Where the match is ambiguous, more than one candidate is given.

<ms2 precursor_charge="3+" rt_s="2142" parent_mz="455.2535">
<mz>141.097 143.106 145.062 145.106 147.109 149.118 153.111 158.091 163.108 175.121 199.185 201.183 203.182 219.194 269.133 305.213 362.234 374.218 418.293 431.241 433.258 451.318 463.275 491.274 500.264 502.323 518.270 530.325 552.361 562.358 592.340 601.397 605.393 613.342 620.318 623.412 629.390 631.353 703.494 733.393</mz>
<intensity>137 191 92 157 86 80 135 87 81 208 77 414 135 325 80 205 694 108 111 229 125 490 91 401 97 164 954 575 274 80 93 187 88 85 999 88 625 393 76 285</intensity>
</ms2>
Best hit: (+304.21)-GEEILSGAQR
Conf.: firm
Precursor mass error: -1.7 ppm; Share of listed intensity explained: 50%; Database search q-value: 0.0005; Species: Homo sapiens; Measured neutral mass: 1362.739 Da; Order taken from the database: A8-Q9
Identified fragments:
int(SG)	145.062
y1-NH3	158.091
y1	175.121
cleaved tag	305.213
b1	362.234
y3	374.218
y4	431.241
a2	463.275
b2	491.274
y5-H2O	500.264
y5	518.270
y6-H2O	613.342
b3	620.318
y6	631.353
b4	733.393

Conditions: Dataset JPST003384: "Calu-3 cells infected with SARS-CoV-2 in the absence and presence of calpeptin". This one is from Homo sapiens. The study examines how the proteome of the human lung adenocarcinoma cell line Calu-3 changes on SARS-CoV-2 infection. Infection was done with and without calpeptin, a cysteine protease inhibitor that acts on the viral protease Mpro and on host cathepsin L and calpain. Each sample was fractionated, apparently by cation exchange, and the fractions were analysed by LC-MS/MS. Protein cleavage by trypsin. Run on TripleTOF 5600.